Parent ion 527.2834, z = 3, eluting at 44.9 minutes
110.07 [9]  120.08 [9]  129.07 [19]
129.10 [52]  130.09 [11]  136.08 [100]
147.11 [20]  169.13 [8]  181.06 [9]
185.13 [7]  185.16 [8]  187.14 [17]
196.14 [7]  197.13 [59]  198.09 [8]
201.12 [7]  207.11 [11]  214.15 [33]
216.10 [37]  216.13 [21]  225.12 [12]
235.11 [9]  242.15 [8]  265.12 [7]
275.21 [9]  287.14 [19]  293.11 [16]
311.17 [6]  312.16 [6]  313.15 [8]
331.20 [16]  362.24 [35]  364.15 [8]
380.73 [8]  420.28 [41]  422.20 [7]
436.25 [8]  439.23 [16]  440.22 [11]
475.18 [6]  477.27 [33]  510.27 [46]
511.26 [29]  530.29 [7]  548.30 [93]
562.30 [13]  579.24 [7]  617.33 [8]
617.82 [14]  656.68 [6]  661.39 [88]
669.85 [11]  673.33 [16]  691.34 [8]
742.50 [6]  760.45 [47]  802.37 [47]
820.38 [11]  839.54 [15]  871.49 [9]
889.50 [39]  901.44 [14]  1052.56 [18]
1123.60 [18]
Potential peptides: {"QISQAYEVLADSKK": "very strong, 99%"}
Elemental formula: C69H114N18O24; Theoretical neutral mass: 1578.8253 Da; Precursor error: +1.9 ppm; Bond coverage: 11 of 13; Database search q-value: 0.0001; Protein match: DnaJ homolog subfamily A member 1 (Dnaja1, P63037); Protein positions: 47-60; Species: Mus musculus; Order not fixed by the main ion series: Q1-I2, S3-Q4
Peak assignments:
147.11: y1 +K
275.21: y2 +K
362.24: y3 +S
477.27: y4 +D
548.30: y5 +A
661.39: y6 +L
331.20: y6^2
760.45: y7 +V
380.73: y7^2
889.50: y8 +E
1052.56: y9 +Y
1123.60: y10 +A
562.30: y10^2
669.85: y12^2 +SQ
242.15: b2 +QI
691.34: b6
820.38: b7 +E
129.10: y1-18
130.09: y1-17
530.29: y5-18
871.49: y8-18
436.25: y8-18^2
617.33: y11-18^2
617.82: y11-17^2
225.12: b2-17
311.17: b3-18
312.16: b3-17
439.23: b4-18
440.22: b4-17
510.27: b5-18
673.33: b6-18
802.37: b7-18
901.44: b8-18
214.15: a2
185.13: int(LA)
198.09: int(SQ-18)
201.12: int(IS)
207.11: int(AY-28)
216.10: int(SQ)
216.13: int(SK)
235.11: int(AY)
265.12: int(YE-28)
287.14: int(SQA)
293.11: int(YE)
364.15: int(AYE)
136.08: Y immonium

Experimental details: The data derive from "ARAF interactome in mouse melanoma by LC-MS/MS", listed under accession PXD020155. Species: Mus musculus. Proteins were proteolysed with trypsin. Fragmentation was carried out by HCD, with Q Exactive HF-X as the instrument.